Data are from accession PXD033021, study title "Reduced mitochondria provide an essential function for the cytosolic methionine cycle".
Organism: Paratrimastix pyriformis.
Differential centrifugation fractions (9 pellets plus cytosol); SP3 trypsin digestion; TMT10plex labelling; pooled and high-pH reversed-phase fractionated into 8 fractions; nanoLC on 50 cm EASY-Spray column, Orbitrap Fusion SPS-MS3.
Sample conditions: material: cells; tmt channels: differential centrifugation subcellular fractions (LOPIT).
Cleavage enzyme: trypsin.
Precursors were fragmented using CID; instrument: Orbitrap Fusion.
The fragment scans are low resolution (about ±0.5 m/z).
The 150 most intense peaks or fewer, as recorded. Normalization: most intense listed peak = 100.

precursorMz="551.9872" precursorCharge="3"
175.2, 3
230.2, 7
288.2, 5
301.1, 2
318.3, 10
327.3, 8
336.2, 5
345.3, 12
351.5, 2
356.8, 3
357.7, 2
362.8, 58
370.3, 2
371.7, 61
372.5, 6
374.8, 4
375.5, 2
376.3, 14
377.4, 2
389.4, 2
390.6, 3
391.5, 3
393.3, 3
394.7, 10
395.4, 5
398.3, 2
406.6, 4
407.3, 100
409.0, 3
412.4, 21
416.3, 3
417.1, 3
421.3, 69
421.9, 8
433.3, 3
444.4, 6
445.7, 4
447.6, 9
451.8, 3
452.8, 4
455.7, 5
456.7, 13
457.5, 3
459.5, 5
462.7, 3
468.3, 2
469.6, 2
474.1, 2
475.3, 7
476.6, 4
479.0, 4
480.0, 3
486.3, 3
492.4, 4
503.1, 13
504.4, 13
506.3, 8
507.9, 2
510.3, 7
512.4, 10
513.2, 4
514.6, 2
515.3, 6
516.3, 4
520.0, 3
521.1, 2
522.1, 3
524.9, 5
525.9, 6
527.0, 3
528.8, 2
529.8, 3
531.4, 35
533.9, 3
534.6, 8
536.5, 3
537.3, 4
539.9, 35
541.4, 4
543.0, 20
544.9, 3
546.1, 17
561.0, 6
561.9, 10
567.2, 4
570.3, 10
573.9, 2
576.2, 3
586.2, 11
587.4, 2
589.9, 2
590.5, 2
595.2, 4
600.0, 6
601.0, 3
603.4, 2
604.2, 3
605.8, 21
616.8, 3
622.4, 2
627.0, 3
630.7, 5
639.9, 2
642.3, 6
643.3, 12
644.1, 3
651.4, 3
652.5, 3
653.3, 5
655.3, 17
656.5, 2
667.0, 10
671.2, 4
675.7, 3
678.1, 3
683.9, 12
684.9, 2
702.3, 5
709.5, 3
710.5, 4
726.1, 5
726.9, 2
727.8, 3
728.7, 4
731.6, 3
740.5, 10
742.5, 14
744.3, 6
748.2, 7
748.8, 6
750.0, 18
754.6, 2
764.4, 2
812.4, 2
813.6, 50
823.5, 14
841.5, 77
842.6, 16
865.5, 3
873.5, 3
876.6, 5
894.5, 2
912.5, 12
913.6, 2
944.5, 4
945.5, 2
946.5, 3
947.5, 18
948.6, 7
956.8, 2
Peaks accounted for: 175.2 [y_1] | 288.2 [y_2] | 301.1 [b_1] | 345.3 [y_3] | 371.7 [b_6++] | 398.3 [b_2] | 407.3 [b_7++] | 412.4 [y_9-H2O++] | 421.3 [y_9++] | 444.4 [y_4] | 456.7 [y_10++] | 506.3 [b_9++] | 515.3 [y_5] | 543.0 [y_12++] | 546.1 [precursor-H2O+++] | 570.3 [b_4 or b_11++] | 586.2 [y_6] | 587.4 [y_6 isotope] | 605.8 [b_12++] | 643.3 [y_7] | 655.3 [b_13++] | 683.9 [b_14++] | 740.5 [b_15++] | 742.5 [b_6] | 744.3 [y_8] | 813.6 [b_7] | 841.5 [y_9] | 842.6 [y_9 isotope] | 912.5 [y_10] | 913.6 [y_10 isotope]
Rank 1: [TMT6plex]-APATTAAPTGAAVGLR
Probability correct: 99%
Mods: a TMT 6/10/11-plex tag on the N-terminus
Calculated monoisotopic mass: 1652.9413 Da
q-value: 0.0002
Taxon: Paratrimastix pyriformis
Precursor neutral mass: 1652.940 Da